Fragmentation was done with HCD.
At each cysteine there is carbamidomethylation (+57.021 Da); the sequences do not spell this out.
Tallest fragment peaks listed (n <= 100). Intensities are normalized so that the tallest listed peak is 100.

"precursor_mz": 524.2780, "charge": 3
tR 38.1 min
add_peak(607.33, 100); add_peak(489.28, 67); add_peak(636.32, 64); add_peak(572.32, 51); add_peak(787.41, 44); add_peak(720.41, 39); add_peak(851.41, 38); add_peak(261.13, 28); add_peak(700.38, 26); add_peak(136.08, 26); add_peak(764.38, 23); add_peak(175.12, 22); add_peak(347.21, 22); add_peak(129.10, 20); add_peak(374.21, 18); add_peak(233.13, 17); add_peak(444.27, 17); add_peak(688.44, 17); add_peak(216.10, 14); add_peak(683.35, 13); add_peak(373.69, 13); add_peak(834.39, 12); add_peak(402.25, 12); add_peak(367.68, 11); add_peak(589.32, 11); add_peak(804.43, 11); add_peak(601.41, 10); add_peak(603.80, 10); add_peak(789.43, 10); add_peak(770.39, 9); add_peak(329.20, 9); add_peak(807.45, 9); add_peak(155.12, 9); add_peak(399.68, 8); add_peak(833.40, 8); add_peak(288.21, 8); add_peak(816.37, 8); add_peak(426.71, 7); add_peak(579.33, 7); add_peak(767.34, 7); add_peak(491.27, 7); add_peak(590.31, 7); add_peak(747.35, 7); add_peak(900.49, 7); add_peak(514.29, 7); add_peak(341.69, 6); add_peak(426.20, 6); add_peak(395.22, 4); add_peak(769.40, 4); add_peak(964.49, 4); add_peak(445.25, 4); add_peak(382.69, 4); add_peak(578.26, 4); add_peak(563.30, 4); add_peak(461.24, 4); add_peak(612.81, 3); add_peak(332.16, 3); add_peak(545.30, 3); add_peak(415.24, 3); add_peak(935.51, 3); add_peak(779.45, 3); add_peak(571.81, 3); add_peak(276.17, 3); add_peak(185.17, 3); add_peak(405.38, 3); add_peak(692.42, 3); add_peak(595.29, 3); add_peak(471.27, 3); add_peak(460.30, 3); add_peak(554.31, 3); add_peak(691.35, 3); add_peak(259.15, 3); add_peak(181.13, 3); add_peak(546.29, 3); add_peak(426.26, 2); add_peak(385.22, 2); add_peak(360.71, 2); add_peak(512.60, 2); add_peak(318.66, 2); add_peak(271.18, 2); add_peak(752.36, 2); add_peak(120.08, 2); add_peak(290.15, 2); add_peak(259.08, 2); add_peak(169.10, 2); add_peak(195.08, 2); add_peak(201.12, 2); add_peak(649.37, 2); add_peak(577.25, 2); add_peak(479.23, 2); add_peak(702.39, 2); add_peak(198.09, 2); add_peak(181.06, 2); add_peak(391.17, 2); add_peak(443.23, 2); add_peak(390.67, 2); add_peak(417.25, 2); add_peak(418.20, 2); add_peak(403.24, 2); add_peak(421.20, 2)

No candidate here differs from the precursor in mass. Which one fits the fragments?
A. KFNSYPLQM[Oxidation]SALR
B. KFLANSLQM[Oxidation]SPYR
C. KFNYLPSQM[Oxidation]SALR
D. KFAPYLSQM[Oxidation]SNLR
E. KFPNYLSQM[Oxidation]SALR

D
Matched b and y ions per candidate: 3 for A, 3 for B, 3 for C, 20 for D and 4 for E.

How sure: very strong, 99%
Identified fragments: [(175.12, "y1"), (288.21, "y2"), (402.25, "y3"), (489.28, "y4"), (636.32, "y5"), (318.66, "y5^2+"), (764.38, "y6"), (382.69, "y6^2+"), (851.41, "y7"), (426.20, "y7^2+"), (964.49, "y8"), (612.81, "y10^2+"), (276.17, "b2"), (347.21, "b3"), (444.27, "b4"), (607.33, "b5"), (720.41, "b6"), (360.71, "b6^2+"), (807.45, "b7"), (935.51, "b8"), (271.18, "y2-NH3"), (385.22, "y3-NH3"), (471.27, "y4-H2O"), (572.32, "y5-CH4SO"), (700.38, "y6-CH4SO"), (747.35, "y6-NH3"), (373.69, "y6-H2O^2+"), (787.41, "y7-CH4SO"), (833.40, "y7-H2O"), (834.39, "y7-NH3"), (603.80, "y10-H2O^2+"), (259.15, "b2-NH3"), (329.20, "b3-H2O"), (426.26, "b4-H2O"), (589.32, "b5-H2O"), (590.31, "b5-NH3"), (789.43, "b7-H2O"), (395.22, "b7-H2O^2+"), (579.33, "a5"), (692.42, "a6"), (779.45, "a7"), (169.10, "internal AP"), (198.09, "internal SQ-H2O"), (201.12, "internal LS"), (216.10, "internal SQ"), (233.13, "internal PY-CO"), (261.13, "internal PY"), (332.16, "internal APY"), (461.24, "internal PYLS"), (479.23, "internal FAPY"), (120.08, "immonium F"), (136.08, "immonium Y")]